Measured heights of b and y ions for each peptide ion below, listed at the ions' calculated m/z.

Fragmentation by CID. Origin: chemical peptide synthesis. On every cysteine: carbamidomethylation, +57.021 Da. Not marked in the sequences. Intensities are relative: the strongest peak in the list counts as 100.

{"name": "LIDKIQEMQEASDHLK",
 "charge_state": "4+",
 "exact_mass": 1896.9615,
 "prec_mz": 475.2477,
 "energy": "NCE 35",
 "peaks": [[147.113,1,"y1"],[171.432,1,"y4(3+)"],[199.132,9,"y3(2+)"],[200.443,1,"y5(3+)"],[224.122,1,"y6(3+)"],[227.175,4,"b2"],[256.645,1,"y4(2+)"],[260.197,1,"y2"],[267.136,1,"y7(3+)"],[292.194,1,"b5(2+)"],[335.680,2,"y6(2+)"],[342.202,1,"b3"],[353.503,1,"y9(3+)"],[356.224,1,"b6(2+)"],[397.256,1,"y3"],[400.201,1,"y7(2+)"],[420.745,1,"b7(2+)"],[439.203,1,"y11(3+)"],[464.230,1,"y8(2+)"],[486.265,1,"b8(2+)"],[512.283,1,"y4"],[519.596,2,"y13(3+)"],[529.750,1,"y9(2+)"],[550.294,1,"b9(2+)"],[557.938,100,"y14(3+)"],[583.381,1,"b5"],[584.626,1,"b15(3+)"],[594.272,1,"y10(2+)"],[595.633,23,"y15(3+)"],[599.315,4,"y5"],[614.816,5,"b10(2+)"],[650.334,1,"b11(2+)"],[658.301,1,"y11(2+)"],[670.352,2,"y6"],[711.440,1,"b6"],[714.843,2,"y12(2+)"],[751.364,1,"b13(2+)"],[778.891,1,"y13(2+)"],[799.394,1,"y7"],[819.893,1,"b14(2+)"],[836.404,1,"y14(2+)"],[840.483,1,"b7"],[876.435,1,"b15(2+)"],[892.946,1,"y15(2+)"],[927.453,1,"y8"],[1058.494,1,"y9"],[1187.536,1,"y10"]]}

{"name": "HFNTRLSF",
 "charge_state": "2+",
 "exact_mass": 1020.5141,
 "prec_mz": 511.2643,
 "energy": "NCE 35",
 "peaks": [[166.086,5,"y1"],[253.118,4,"y2"],[285.135,53,"b2"],[312.179,1,"y5(2+)"],[328.667,8,"b5(2+)"],[366.202,1,"y3"],[369.201,1,"y6(2+)"],[385.209,9,"b6(2+)"],[399.178,2,"b3"],[428.725,40,"b7(2+)"],[442.735,1,"y7(2+)"],[500.225,1,"b4"],[522.303,3,"y4"],[623.351,12,"y5"],[656.326,2,"b5"],[737.394,100,"y6"],[769.410,1,"b6"],[856.442,3,"b7"],[884.462,62,"y7"]]}

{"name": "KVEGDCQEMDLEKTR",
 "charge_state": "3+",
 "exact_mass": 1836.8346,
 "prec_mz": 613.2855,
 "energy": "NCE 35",
 "peaks": [[175.119,1,"y1"],[179.110,2,"b3(2+)"],[207.621,1,"b4(2+)"],[228.171,3,"b2"],[267.156,2,"y4(2+)"],[276.167,6,"y2"],[323.698,8,"y5(2+)"],[345.150,3,"b6(2+)"],[357.213,5,"b3"],[381.211,3,"y6(2+)"],[404.262,11,"y3"],[409.179,2,"b7(2+)"],[414.235,2,"b4"],[446.731,14,"y7(2+)"],[473.700,4,"b8(2+)"],[511.253,6,"y8(2+)"],[529.262,12,"b5"],[533.304,17,"y4"],[539.221,4,"b9(2+)"],[575.282,8,"y9(2+)"],[646.388,13,"y5"],[653.276,3,"b11(2+)"],[655.297,26,"y10(2+)"],[689.292,5,"b6"],[712.811,4,"y11(2+)"],[717.797,2,"b12(2+)"],[741.322,36,"y12(2+)"],[761.415,26,"y6"],[805.843,93,"y13(2+)"],[817.351,6,"b7"],[832.369,5,"b14(2+)"],[855.377,100,"y14(2+)"],[892.456,11,"y7"],[946.393,11,"b8"],[1021.498,7,"y8"],[1077.434,2,"b9"],[1149.557,1,"y9"],[1192.461,7,"b10"],[1305.545,1,"b11"],[1309.588,1,"y10"],[1424.615,1,"y11"],[1434.588,2,"b12"],[1481.636,1,"y12"]]}